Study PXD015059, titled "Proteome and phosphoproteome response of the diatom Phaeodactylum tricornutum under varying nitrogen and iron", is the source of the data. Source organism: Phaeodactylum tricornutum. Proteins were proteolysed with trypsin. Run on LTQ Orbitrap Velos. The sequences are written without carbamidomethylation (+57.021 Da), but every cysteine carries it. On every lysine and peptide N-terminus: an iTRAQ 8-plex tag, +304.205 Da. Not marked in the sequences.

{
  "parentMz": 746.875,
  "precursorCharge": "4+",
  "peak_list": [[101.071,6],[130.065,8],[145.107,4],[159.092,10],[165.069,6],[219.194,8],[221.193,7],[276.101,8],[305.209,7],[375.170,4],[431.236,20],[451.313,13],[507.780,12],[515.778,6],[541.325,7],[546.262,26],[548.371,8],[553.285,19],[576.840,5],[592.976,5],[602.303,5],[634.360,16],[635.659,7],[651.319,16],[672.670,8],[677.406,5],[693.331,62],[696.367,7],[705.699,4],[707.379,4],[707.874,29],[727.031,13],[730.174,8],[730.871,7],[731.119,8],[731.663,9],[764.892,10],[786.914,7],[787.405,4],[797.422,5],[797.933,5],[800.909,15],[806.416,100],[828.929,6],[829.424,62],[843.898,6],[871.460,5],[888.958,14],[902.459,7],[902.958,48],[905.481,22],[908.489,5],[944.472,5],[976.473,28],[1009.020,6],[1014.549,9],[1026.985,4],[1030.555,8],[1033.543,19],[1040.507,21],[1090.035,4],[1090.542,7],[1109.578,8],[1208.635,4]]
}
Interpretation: NKTEADM(ox)WGFM(ox)QVLFDANAR (almost certain, 99%)
Mods: oxidation on M7 and oxidation on M11; Molecular formula: C117[13C]14H202N34[15N]2O39S2; Calculated mass: 2983.4782 Da; Backbone bonds with an ion: 13 of 19; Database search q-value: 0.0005; Precursor neutral mass: 2983.471 Da
Fragment assignments: y7 (806.416), y6 (693.331), b9(2+) (829.424), b10(2+) (902.958), b7(2+) (707.874), b11(2+) (976.473), y5 (546.262), y8 (905.481), b12(2+) (1040.507), y4 (431.236), y9 (1033.543), b6(2+) (634.360), b8(2+) (800.909), Imm-W (159.092), internal M(ox)Q (276.101), precursor-CH4SO(4+) M+1 (731.119), precursor-CH4SO(4+) (730.871), b4(2+) (541.325), cleaved tag (305.209), b13(2+) M+1 (1090.542), Imm-Q (101.071), b5(2+) (576.840), internal M(ox)QV (375.170), b13(2+) (1090.035)